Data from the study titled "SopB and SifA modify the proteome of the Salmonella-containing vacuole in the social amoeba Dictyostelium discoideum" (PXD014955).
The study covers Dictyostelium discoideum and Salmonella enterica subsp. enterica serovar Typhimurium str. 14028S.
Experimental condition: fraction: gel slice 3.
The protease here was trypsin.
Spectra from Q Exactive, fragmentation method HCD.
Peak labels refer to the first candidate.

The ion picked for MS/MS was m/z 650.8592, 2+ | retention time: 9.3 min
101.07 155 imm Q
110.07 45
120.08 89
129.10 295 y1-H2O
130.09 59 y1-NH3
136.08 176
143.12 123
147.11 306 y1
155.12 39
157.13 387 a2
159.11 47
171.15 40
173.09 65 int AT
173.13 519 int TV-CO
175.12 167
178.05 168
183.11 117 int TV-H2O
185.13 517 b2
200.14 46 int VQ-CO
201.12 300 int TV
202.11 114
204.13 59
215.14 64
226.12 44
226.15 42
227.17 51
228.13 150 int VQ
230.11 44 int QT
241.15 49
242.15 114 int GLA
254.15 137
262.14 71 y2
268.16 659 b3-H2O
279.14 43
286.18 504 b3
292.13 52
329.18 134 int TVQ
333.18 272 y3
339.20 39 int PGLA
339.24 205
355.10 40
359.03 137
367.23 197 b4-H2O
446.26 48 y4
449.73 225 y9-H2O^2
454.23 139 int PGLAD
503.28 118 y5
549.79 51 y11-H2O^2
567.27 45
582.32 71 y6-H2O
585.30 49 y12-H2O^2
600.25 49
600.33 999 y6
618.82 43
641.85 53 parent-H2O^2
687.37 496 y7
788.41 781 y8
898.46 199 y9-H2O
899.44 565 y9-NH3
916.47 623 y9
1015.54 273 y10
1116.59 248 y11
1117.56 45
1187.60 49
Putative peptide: IATVQTSPGLADK, 99%
Elemental formula: C56H97N15O20
Calculated monoisotopic mass: 1299.7034 Da
Precursor error: +0.3 ppm
Matched intensity: 82%
Bond coverage: 11 of 12
Protein match: Multifunctional protein pyr1-3 (pyr1-3, P20054)
Organism: Dictyostelium discoideum
Neutral mass: 1299.704 Da
Peptide ends: one end was not made by the enzyme
Residues whose order the peaks leave open: I1-A2